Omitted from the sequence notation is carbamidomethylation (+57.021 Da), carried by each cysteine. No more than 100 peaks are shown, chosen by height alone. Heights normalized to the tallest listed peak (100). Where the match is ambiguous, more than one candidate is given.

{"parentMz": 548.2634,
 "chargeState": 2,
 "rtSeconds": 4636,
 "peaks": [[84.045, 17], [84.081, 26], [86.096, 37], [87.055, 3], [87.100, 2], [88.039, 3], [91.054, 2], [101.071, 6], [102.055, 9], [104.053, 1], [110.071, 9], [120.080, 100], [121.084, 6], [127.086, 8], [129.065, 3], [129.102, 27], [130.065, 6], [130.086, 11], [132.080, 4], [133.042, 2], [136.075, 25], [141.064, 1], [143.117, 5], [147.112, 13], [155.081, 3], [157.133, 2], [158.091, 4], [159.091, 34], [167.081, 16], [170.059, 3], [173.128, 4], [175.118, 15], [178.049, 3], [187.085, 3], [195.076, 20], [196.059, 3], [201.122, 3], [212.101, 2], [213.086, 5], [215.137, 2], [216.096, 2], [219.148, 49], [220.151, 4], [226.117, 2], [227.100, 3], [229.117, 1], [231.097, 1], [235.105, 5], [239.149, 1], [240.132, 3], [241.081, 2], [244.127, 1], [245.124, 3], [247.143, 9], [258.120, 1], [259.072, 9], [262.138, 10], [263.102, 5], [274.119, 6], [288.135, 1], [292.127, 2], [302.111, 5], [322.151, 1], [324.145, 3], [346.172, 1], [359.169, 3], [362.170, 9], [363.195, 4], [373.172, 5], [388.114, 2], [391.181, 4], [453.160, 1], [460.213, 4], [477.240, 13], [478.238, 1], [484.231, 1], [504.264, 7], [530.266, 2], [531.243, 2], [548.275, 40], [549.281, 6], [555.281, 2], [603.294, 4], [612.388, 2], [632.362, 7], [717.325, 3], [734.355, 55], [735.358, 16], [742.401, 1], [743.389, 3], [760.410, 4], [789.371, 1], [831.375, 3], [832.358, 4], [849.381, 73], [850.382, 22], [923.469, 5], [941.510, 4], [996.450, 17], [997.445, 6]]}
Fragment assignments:
y1	175.12
y3	363.20
y4	477.24
y6	734.36
y7	849.38
y8	996.45
b2	247.14
b3	362.17
y1-NH3	158.09
y2-NH3	245.12
y3-NH3	346.17
y4-NH3	460.21
y5-H2O	530.27
y6-NH3	717.33
y6-NH3^2+	359.17
y7-H2O	831.38
y7-NH3	832.36
a2	219.15
internal-NT	216.10
internal-FD-CO	235.11
internal-FD	263.10
internal-DW-CO	274.12
internal-DW	302.11
N immonium	87.06
D immonium	88.04
F immonium	120.08
W immonium	159.09
F immonium M+1	121.08
a2 M+1	220.15
y6 M+1	735.36
y7 M+1	850.38
y8 M+1	997.45
Top hit: VFDWANTSR
Confidence in the match: 99%
Formula: C49H70N14O15
Calculated monoisotopic mass: 1094.5145 Da
Explained intensity: 53%
Cleavages seen: 6 of 8
Organism: Mytilus edulis

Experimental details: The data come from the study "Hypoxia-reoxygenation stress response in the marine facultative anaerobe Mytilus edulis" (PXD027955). The sample under study is from Mytilus edulis. The proteins underwent trypsin digestion. What were the spectra measured on? Q Exactive.